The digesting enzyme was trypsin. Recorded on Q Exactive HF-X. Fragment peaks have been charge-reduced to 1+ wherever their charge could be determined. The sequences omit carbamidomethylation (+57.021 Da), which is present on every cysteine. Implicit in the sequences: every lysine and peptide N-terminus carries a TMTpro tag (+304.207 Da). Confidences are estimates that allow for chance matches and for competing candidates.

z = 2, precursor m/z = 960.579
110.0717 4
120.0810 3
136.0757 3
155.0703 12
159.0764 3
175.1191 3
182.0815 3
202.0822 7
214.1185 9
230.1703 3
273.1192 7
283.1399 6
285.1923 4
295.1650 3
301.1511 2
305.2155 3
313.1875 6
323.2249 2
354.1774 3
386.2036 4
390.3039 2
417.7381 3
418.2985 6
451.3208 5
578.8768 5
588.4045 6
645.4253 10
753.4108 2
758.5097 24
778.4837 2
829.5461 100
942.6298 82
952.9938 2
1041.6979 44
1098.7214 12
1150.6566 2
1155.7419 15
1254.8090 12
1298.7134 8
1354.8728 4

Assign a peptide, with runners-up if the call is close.
LGLGLAIVGGVVNSALY
Confidence: 0.99
Alternatives: none in contention

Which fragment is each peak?
829.5461	b6+
942.6298	b7+
1041.6979	b8+
758.5097	b5+
1155.7419	b10+
1254.8090	b11+
1098.7214	b9+
645.4253	b4+
214.1185	int VN
202.0822	int NS
273.1192	int NSA
313.1875	int VVN
283.1399	int VNS-H2O
418.2985	b1+
588.4045	b3+
386.2036	int NSAL
136.0757	immonium Y
182.0815	y1+
305.2155	cleaved tag
295.1650	y2+
159.0764	int SA
301.1511	int VNS
390.3039	a1+

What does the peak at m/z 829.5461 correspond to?
m/z 829.5461, ion b6+, the first 6 residues (LGLGLA), charge 1+.

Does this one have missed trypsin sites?
Zero missed sites.

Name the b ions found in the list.
b1, b3, b4, b5, b6, b7, b8, b9, b10 and b11.